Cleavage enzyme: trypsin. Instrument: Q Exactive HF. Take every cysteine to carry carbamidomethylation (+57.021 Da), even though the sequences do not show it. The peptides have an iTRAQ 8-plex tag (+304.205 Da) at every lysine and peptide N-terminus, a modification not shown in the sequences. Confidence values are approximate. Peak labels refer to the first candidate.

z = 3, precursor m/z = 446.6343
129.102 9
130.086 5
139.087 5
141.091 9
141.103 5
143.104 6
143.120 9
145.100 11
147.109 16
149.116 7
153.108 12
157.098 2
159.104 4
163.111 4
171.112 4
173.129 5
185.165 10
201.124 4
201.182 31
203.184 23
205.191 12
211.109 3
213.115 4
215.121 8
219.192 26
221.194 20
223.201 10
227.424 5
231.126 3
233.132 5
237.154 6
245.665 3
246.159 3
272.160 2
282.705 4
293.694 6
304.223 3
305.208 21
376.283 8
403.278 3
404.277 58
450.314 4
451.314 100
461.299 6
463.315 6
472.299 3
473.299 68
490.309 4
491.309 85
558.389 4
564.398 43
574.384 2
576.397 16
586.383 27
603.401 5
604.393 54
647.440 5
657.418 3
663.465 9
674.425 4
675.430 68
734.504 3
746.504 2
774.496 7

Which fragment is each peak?
ion	m/z
y1+ +K	451.314
y2+ +I	564.398
y2++	282.705
y3+ +V	663.465
y4+ +A	734.504
b1+ +V	404.277
b2+ +S	491.309
b3+ +I	604.393
b4+ +A	675.430
b5+ +V	774.496
b2-H2O+	473.299
b3-H2O+	586.383
b4-H2O+	657.418
a1+	376.283
a2+	463.315
a3+	576.397
a5+	746.504
int. AV	171.112
int. SI-CO	173.129
int. SI	201.124
int. SIA	272.160
whole tag	305.208

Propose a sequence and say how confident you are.
VSIAVIK
Est. probability: 99%

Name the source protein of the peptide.
Dual specificity mitogen-activated protein kinase kinase 1 (MAP2K1, A0A452FIW7), residues 162 to 168.